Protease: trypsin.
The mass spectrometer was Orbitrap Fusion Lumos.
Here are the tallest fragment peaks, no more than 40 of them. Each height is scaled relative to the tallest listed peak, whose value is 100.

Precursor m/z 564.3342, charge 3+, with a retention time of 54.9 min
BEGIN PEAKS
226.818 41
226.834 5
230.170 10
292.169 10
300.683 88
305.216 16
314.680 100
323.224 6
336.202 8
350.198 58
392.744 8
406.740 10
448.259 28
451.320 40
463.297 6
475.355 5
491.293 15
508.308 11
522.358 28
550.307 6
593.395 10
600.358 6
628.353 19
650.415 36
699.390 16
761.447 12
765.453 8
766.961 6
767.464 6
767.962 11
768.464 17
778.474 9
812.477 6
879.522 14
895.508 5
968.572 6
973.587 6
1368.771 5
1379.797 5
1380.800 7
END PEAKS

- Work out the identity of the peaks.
  451.32 y1 +K[TMTpro] | 522.36 y2 +A | 593.40 y3 +A | 650.42 y4 +G | 778.47 y5 +Q | 879.52 y6 +T | 491.29 b1 +[TMTpro]-W | 628.35 b2 +H | 314.68 b2 2+ | 699.39 b3 +A | 350.20 b3 2+ | 812.48 b4 +L | 406.74 b4 2+ | 761.45 y5-NH3 | 895.51 b5-H2O | 448.26 b5-H2O 2+ | 463.30 a1 | 600.36 a2 | 305.22 cleaved tag

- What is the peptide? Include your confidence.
  #1 [TMTpro]-WHALTQGAAK[TMTpro], very high, 99%

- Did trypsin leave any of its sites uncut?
  None.

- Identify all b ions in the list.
  b1, b2, b3 and b4.

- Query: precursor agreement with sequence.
  The calculated m/z is 564.3343, so the error is -0.2 ppm.

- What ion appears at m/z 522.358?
  The peak at m/z 522.358 is assigned to y2, which represents the last 2 residues (AK), charge 1+.